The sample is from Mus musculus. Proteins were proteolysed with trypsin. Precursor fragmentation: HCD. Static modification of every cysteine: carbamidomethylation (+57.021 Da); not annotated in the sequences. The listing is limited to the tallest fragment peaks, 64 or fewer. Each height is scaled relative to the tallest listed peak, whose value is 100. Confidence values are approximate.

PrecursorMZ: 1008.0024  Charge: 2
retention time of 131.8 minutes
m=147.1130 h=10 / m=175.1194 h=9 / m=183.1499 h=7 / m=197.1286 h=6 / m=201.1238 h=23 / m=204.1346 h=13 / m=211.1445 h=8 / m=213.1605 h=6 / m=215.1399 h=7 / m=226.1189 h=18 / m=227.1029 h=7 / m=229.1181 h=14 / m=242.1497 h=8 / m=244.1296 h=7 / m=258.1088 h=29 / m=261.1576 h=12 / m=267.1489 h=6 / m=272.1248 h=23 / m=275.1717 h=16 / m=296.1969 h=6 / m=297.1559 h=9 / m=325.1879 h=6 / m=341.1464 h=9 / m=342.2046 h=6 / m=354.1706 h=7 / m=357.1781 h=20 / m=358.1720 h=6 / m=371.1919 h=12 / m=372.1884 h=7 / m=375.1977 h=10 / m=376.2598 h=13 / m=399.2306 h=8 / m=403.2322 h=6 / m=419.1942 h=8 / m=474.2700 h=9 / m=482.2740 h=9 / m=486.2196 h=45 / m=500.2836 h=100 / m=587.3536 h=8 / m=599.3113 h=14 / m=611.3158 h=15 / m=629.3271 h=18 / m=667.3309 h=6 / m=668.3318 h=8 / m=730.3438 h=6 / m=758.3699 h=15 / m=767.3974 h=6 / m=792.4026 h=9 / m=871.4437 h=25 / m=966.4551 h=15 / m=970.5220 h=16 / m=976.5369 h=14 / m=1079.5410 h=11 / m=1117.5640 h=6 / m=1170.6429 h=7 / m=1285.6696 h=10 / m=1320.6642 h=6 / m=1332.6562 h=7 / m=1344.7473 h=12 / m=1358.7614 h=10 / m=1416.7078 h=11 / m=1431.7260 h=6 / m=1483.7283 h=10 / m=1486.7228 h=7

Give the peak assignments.
147.1130 is y1 +K, 204.1346 is y2 +G, 275.1717 is y3 +A, 403.2322 is y5 +GA, 500.2836 is y6 +P, 629.3271 is y7 +E, 758.3699 is y8 +E, 970.5220 is y10 +VL, 1170.6429 is y12 +SL, 1285.6696 is y13 +D, 1416.7078 is y14 +M, 229.1181 is b2 +DL, 357.1781 is b3 +Q, 486.2196 is b4 +E, 730.3438 is b6 +IM, 611.3158 is y7-H2O, 201.1238 is a2, 213.1605 is int. LV, 226.1189 is int. PGA, 227.1029 is int. EP, 242.1497 is int. LQ, 258.1088 is int. QE, 297.1559 is int. PGAA, 342.2046 is int. VLE, 371.1919 is int. LQE

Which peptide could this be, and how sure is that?
DLQEIMDSLVLEEPGAAGK (prob. 99%)

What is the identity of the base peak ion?
The ion y6 gives the peak at m/z 500.2836; it corresponds to the last 6 residues (PGAAGK), charge 1+.

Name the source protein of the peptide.
Pleckstrin homology-like domain family B member 1 (Phldb1, Q6PDH0), residues 196 to 214.